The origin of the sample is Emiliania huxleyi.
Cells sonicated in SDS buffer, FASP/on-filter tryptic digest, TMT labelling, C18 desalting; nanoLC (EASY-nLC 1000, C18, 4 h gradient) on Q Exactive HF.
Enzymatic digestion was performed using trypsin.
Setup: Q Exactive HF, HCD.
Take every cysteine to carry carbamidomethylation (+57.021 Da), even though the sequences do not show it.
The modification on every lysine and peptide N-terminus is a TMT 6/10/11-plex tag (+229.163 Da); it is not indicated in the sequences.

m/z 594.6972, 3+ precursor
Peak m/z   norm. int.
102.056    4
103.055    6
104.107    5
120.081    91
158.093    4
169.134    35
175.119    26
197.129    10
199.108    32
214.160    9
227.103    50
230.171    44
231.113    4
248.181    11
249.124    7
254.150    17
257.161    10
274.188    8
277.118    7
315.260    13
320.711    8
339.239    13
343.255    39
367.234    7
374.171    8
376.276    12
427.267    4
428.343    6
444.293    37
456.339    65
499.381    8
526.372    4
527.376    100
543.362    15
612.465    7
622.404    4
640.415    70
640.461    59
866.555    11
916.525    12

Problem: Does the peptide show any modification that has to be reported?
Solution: Nope.

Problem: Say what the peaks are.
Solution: y1 = 175.12 | y2 = 274.19 | y4 = 444.29 | y5 = 543.36 | y6 = 640.42 | y6(2+) = 320.71 | y8 = 916.53 | b1 = 343.26 | b2 = 456.34 | b3 = 527.38 | b4 = 640.46 | b6 = 866.56 | y1-17 = 158.09 | y2-17 = 257.16 | y4-17 = 427.27 | a1 = 315.26 | a2 = 428.34 | a3 = 499.38 | a4 = 612.47 | internal PV-28 = 169.13 | internal PV = 197.13 | internal PE-28 = 199.11 | internal PE = 227.10 | internal EF-28 = 249.12 | internal PVG = 254.15 | internal EF = 277.12 | internal PVGI = 367.23 | internal PEF = 374.17 | immonium E = 102.06 | immonium F = 120.08 | cleaved tag = 230.17

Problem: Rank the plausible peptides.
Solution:
* LLALPEFEPVGIVR: 99%

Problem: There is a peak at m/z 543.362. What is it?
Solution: The peak at m/z 543.362 is assigned to y5, which represents the last 5 residues (VGIVR), charge 1+.

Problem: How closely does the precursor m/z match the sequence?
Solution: Computed m/z 594.6957, giving +2.5 ppm error.

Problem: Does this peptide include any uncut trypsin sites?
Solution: It has none.